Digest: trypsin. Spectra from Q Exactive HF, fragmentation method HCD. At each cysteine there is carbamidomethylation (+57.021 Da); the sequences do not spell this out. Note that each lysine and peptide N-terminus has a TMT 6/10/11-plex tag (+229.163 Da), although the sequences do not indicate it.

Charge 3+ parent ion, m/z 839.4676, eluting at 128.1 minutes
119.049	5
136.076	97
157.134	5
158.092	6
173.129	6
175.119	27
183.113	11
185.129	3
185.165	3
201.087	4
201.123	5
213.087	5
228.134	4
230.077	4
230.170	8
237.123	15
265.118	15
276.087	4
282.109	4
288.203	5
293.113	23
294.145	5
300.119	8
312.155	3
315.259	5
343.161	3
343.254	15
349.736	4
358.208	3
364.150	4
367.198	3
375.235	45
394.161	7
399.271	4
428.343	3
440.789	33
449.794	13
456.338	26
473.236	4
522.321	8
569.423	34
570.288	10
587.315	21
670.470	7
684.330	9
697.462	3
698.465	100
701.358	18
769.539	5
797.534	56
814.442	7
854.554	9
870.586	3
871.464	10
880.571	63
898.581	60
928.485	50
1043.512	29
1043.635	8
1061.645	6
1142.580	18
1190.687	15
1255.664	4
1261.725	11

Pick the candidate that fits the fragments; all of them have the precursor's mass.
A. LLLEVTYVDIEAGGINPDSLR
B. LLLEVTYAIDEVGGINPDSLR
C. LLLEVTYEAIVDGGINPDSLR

Pick C, LLLEVTYEAIVDGGINPDSLR.

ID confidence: 0.99
Labelled peaks: imm. Y 136.076, internal-AI-CO 157.134, y1-NH3 158.092, internal-VT-CO 173.129, y1 175.119, internal-VT-H2O 183.113, internal-AI 185.129, internal-EA 201.087, internal-VT 201.123, internal-PD 213.087, internal-IN 228.134, internal-DGG 230.077, cleaved tag 230.170, y4-NH3²⁺ 237.123, internal-TY 265.118, internal-PDS-H2O 282.109, y2 288.203, internal-YE 293.113, internal-PDS 300.119, a1 315.259, internal-DGGI 343.161, b1 343.254, y3-NH3 358.208, internal-YEA 364.150, y3 375.235, internal-TYE 394.161, a2 428.343, b2 456.338, y4-NH3 473.236, b3 569.423, y5-NH3 570.288, y5 587.315, a4 670.470, y6-NH3 684.330, b4 698.465, y6 701.358, a5 769.539, b5 797.534, y7 814.442, a6 870.586, y8 871.464, b6-H2O 880.571, b6 898.581, y9 928.485, y10 1043.512, b7-H2O 1043.635, b7 1061.645, y11 1142.580, b8 1190.687, y12 1255.664, b9 1261.725